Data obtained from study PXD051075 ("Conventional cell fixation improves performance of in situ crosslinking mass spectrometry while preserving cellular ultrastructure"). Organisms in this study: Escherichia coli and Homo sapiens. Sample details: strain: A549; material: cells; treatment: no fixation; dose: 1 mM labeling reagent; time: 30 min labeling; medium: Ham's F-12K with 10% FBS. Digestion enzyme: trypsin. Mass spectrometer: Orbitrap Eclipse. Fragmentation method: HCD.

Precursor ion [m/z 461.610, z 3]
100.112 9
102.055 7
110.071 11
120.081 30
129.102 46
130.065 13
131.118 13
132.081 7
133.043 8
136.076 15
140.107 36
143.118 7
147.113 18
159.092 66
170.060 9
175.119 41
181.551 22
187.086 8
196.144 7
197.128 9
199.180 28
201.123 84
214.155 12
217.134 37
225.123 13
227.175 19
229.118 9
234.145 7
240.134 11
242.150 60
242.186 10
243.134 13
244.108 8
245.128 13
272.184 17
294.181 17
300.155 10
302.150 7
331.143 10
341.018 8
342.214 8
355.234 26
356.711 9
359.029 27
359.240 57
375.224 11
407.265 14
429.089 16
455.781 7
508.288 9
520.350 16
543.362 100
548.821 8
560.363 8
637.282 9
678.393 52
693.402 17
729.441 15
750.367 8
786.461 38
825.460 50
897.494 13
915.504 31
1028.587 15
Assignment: IQILEGWK[Propionyl]K[Propionyl]R
Posterior probability: 90%
Also possible: -
Monoisotopic mass: 1381.8082 Da | Matched intensity: 40% | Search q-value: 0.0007 | From protein: NAD(P)H dehydrogenase [quinone] 1 (NQO1, P15559) | Location: 202-211 | Measured neutral mass: 1381.808 Da
Peak assignments: y3 at 543.362; immonium W at 159.092; b2 at 242.150; y2 at 359.240; y1 at 175.119; y5 at 786.461; y6 at 915.504; b3 at 355.234; y3^2 at 272.184; y7 at 1028.587; y4 at 729.441; b2-NH3 at 225.123; y6-H2O at 897.494; a2 at 214.155; int. LEG at 300.155; y4-NH3^2 at 356.711; y2-NH3 at 342.214; immonium E at 102.055